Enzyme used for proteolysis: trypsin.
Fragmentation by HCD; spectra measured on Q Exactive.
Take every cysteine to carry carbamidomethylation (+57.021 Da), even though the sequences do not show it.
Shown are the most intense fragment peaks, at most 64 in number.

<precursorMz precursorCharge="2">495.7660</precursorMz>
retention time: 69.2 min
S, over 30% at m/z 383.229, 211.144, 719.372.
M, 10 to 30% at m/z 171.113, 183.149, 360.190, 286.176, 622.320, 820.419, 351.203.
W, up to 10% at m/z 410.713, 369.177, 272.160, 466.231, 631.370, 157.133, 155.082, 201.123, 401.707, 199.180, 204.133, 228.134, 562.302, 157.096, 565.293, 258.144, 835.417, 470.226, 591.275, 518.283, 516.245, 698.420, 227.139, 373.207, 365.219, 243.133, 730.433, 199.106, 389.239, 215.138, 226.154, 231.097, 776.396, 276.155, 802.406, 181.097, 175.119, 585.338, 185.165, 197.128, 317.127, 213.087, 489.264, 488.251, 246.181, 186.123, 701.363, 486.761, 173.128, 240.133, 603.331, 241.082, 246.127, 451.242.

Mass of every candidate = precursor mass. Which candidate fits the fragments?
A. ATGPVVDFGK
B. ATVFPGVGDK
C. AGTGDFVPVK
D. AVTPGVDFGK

Chosen: D (AVTPGVDFGK). Number of matched b and y ions: 4 for A, 3 for B, 1 for C and 11 for D.

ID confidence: 99%
Marked peaks:
719.372	y(7)
171.113	b(2)
360.190	y(7)++
622.320	y(6)
820.419	y(8)
351.203	y(3)
410.713	y(8)++
369.177	int. PGVD
272.160	b(3)
466.231	y(4)
401.707	y(8)-H2O++
204.133	y(2)
565.293	y(5)
516.245	int. PGVDF
802.406	y(8)-H2O
186.123	y(2)-H2O
701.363	y(7)-H2O
486.761	precursor-H2O++
451.242	y(9)-H2O++